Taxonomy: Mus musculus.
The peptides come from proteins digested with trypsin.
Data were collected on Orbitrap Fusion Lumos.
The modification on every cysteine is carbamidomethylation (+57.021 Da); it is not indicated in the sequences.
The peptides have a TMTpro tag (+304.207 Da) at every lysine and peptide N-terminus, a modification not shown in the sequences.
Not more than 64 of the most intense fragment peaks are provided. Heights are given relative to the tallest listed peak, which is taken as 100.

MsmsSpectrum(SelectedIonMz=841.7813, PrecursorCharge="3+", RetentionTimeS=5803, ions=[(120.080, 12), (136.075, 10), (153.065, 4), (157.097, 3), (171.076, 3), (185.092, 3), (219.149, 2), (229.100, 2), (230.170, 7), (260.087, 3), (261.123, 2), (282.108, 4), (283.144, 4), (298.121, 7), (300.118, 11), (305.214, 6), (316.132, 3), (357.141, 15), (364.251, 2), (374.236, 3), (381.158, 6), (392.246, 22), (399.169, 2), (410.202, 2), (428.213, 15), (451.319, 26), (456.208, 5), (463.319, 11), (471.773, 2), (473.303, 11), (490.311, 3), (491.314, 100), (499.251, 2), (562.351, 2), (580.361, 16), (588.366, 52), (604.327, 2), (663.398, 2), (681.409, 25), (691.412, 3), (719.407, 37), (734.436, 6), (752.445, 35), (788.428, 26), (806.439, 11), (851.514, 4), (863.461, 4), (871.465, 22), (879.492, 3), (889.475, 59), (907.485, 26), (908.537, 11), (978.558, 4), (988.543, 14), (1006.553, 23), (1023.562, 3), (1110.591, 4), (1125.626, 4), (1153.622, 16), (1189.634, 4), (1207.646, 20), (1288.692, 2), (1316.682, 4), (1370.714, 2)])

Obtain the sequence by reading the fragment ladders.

From precursor m/z 841.7813 and charge 3+, the neutral mass comes to 2522.322 Da.

With water plus a proton (19.018) as the starting point, the y ladder from the C-terminus reads:
y1 451.319: +432.301 = K(+304.21)
y2 580.361: +129.042 = E
y3 681.409: +101.048 = T
y4 752.445: +71.036 = A
y5 851.514: +99.069 = V
y6 908.537: +57.023 = G
y7 1023.562: +115.025 = D
y8 1110.591: +87.029 = S
y9 1207.646: +97.055 = P
y10 1370.714: +163.068 = Y
Last y ion to whole peptide (MH+): 1152.62 = an unassigned stretch

b series | from N-terminus | start H+ (1.007):
b1 392.246: +391.239 = S with the terminal +304.21
b2 491.314: +99.068 = V
b3 588.366: +97.052 = P
b4 719.407: +131.041 = M
b5 806.439: +87.032 = S
b6 907.485: +101.046 = T
b7 1006.553: +99.068 = V
b8 1153.622: +147.069 = F
b9 1316.682: +163.060 = Y

Result: SVPMSTVFYPSDGVATEK, 2522.322 Da (calculated).

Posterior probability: 99%
Peak annotations: y1 at 451.319 | y2 at 580.361 | y3 at 681.409 | y4 at 752.445 | y5 at 851.514 | y6 at 908.537 | y7 at 1023.562 | y8 at 1110.591 | y9 at 1207.646 | y9 2+ at 604.327 | y10 at 1370.714 | b1 at 392.246 | b2 at 491.314 | b3 at 588.366 | b4 at 719.407 | b5 at 806.439 | b6 at 907.485 | b7 at 1006.553 | b8 at 1153.622 | b9 at 1316.682 | y2-H2O at 562.351 | y3-H2O at 663.398 | y4-H2O at 734.436 | y9-H2O at 1189.634 | b2-H2O at 473.303 | b5-H2O at 788.428 | b6-H2O at 889.475 | b7-H2O at 988.543 | a1 at 364.251 | a2 at 463.319 | a4 at 691.412 | a6 at 879.492 | a7 at 978.558 | a8 at 1125.626 | a9 at 1288.692 | int. GV at 157.097 | int. PS at 185.092 | int. PM at 229.100 | int. SDG at 260.087 | int. YP at 261.123 | int. PSD-H2O at 282.108 | int. PMS-H2O at 298.121 | int. PSD at 300.118 | int. PMS at 316.132 | int. PSDG at 357.141 | int. PSDGV at 456.208 | Imm-F at 120.080 | Imm-Y at 136.075 | tag ion at 305.214